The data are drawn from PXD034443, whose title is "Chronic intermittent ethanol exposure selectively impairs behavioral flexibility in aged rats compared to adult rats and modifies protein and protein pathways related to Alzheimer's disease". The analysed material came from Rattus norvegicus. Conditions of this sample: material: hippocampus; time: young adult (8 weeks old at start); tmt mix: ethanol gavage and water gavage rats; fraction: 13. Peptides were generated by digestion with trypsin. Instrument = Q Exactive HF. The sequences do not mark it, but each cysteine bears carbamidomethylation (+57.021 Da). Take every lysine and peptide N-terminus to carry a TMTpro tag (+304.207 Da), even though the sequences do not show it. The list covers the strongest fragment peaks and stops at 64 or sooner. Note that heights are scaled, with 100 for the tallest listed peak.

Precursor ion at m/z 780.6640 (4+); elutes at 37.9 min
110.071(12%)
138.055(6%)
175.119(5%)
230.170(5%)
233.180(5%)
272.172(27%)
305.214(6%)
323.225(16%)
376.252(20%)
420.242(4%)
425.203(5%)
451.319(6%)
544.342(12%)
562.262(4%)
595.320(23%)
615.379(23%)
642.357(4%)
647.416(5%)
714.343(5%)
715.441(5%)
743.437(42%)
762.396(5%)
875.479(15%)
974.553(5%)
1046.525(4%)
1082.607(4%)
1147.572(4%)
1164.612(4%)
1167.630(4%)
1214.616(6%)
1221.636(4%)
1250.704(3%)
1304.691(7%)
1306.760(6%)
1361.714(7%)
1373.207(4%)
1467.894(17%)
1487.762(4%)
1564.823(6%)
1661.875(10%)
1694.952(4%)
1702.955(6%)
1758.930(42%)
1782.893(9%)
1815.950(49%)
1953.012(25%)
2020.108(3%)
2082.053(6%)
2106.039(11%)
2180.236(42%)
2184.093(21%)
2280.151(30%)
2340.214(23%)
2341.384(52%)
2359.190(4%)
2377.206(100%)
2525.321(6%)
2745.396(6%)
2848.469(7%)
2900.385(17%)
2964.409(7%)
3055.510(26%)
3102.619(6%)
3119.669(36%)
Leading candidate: APAAQPPTEHGPPPPRPAPGPAEPPEPR (prob. 99%)
Chemical formula: C134[13C]7H216N38[15N]2O40 | Matched intensity: 55% | Bonds covered: 16 of 27 | Source protein: Regulating synaptic membrane exocytosis 1 (Rims1, A0A0G2KAV8) | Position in protein: 452-479 | Species: Rattus norvegicus | Measured neutral mass: 3118.627 Da | Order not fixed by the main ion series: P2-A3, P7-T8, P14-R16, P17-A18, P19-E23, P24-E26
Fragment ions:
- 2377.206: y23
- 1815.950: y18
- 743.437: b5
- 1758.930: y17
- 2280.151: y22
- 272.172: y2
- 1953.012: y19
- 615.379: b4
- 595.320: y5
- 376.252: b1
- 544.342: b3
- 110.071: imm. H
- 1661.875: y16
- 1361.714: b11
- 1304.691: b10
- 2848.469: b26
- 305.214: intact tag
- 2082.053: y20
- 1564.823: y15
- 2525.321: b23
- 1214.616: y12
- 425.203: internal PPTE
- 715.441: a5
- 175.119: y1
- 1167.630: b9
- 1046.525: y10
- 562.262: internal PPTEH
- 2359.190: y23-18